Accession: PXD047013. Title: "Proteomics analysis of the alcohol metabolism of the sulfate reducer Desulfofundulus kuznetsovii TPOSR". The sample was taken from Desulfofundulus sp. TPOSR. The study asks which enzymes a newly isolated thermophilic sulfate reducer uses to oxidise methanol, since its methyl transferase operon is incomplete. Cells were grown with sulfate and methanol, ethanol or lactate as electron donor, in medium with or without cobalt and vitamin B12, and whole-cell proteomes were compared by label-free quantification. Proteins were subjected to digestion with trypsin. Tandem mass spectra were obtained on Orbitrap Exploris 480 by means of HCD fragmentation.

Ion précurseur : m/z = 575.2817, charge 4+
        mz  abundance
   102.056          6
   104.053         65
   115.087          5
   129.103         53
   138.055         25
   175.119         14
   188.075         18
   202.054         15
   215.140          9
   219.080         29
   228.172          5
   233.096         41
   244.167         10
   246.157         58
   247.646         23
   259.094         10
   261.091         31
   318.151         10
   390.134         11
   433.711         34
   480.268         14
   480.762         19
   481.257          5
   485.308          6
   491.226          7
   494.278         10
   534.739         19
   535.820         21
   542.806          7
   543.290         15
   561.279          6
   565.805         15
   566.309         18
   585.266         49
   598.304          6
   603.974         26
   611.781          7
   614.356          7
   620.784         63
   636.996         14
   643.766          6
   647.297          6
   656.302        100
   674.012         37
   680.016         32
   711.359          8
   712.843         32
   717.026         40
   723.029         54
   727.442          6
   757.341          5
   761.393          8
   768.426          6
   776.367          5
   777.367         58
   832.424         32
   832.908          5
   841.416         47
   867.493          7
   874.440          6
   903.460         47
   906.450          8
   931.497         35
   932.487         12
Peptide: MEEVKKEIAATSDEQDYRR, probability 99%
Elemental formula: C95H156N28O36S | Calculated mass: 2297.0958 Da | Precursor error: +0.8 ppm | Matched intensity: 55% | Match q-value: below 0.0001 | Protein match: DUF1640 domain-containing protein (GFC01_01410, A0A6N7IMW1) | Stretches of unproven order: E14-D16, Y17-R18
Assignments:
| m/z | ion |
|---|---|
| 102.056 | imm(E) |
| 104.053 | imm(M) |
| 175.119 | y1 |
| 228.172 | VK internal |
| 233.096 | a2 |
| 247.646 | y3^2+ |
| 259.094 | EE internal |
| 261.091 | b2 |
| 390.134 | b3 |
| 433.711 | y6^2+ |
| 485.308 | EVKK internal |
| 491.226 | y7^2+ |
| 534.739 | y8^2+ |
| 561.279 | y14^3+ |
| 585.266 | y9^2+ |
| 603.974 | y15^3+ |
| 611.781 | y10-H2O^2+ |
| 620.784 | y10^2+ |
| 636.996 | y16^3+ |
| 647.297 | y11-H2O^2+ |
| 656.302 | y11^2+ |
| 680.016 | y17^3+ |
| 712.843 | y12^2+ |
| 723.029 | y18^3+ |
| 777.367 | y13^2+ |
| 832.908 | y14-NH3^2+ |
| 841.416 | y14^2+ |
| 874.440 | b7 |